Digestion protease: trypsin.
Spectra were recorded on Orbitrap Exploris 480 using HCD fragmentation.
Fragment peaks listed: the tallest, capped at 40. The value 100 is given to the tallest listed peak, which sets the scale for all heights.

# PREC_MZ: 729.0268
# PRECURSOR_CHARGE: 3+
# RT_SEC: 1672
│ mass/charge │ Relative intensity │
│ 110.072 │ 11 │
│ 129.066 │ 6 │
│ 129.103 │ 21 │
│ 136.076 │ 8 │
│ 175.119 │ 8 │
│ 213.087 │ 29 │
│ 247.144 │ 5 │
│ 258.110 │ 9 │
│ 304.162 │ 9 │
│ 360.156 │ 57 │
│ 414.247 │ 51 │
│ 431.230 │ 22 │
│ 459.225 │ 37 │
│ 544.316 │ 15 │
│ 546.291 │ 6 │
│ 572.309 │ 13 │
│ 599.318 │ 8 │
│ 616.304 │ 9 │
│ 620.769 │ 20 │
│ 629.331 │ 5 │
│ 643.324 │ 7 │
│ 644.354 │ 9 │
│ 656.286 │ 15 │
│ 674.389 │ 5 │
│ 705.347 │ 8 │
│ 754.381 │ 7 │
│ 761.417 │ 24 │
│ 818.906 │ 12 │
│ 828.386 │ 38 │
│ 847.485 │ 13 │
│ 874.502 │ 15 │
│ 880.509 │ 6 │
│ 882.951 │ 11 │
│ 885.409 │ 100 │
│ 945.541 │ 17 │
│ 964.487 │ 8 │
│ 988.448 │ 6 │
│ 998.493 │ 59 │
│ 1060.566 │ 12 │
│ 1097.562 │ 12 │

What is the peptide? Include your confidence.
AGEYKEFYHDAISKIEER
ID confidence: near certain
Not ruled out: none found

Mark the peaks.
- imm. H, 110.072
- b2, 129.066
- imm. Y, 136.076
- y1, 175.119
- b3, 258.110
- y2, 304.162
- y4, 546.291
- y10(2+), 599.318
- b10(2+), 620.769
- y15(3+), 643.324
- b11(2+), 656.286
- y5, 674.389
- y17(3+), 705.347
- y12(2+), 754.381
- y6, 761.417
- y13(2+), 818.906
- y7, 874.502
- y14(2+), 882.951
- y8, 945.541
- y15(2+), 964.487
- b8, 988.448
- y9, 1060.566